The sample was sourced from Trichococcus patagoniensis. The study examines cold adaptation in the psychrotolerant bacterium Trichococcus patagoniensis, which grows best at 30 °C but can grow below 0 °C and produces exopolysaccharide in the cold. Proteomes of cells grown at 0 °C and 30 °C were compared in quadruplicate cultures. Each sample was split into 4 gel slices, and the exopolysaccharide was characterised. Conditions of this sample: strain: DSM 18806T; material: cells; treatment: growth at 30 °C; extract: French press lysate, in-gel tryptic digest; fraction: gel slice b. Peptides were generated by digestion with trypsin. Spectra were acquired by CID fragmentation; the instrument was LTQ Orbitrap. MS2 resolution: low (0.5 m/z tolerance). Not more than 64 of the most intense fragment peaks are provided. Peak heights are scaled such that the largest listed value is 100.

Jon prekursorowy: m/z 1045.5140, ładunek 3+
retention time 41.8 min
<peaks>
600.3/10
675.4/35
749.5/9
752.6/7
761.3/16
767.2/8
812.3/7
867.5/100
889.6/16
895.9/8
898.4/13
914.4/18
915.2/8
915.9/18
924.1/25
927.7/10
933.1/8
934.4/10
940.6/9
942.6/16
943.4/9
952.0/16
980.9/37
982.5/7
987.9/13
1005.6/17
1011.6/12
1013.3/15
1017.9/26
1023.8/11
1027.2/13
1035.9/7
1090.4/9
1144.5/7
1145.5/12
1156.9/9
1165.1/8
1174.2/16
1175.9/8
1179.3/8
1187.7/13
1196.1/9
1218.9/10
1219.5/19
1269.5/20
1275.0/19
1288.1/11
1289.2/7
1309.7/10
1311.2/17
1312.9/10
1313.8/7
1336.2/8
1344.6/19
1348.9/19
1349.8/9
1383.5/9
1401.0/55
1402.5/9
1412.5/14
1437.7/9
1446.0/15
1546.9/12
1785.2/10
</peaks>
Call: FYQASTSELFGGLPDTAPQSERTPFYPK [99%]
PTMs: none; Calculated monoisotopic mass: 3133.5033 Da; Error: +5.4 ppm; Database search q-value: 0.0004; Protein match: GDP-mannose 4,6-dehydratase (gmd, A0A2T5IQ36); Precursor neutral mass: 3133.520 Da; Order not shown by the fragments: F1-Y2, E8-L9, P14-D15, T16-A17, P18-Q19, S20-Y26, P27-K28
Fragment ions: 675.4 = y11++; 761.3 = y13++; 767.2 = b7-H2O; 867.5 = y15++; 924.1 = y16++; 980.9 = y18++; 1005.6 = b19++; 1027.2 = b9; 1174.2 = b10; 1175.9 = y21++; 1219.5 = y22++; 1269.5 = y23++; 1312.9 = y24++; 1348.9 = y25++; 1383.5 = b13-H2O; 1402.5 = y12-H2O; 1412.5 = y26++; 1446.0 = b26++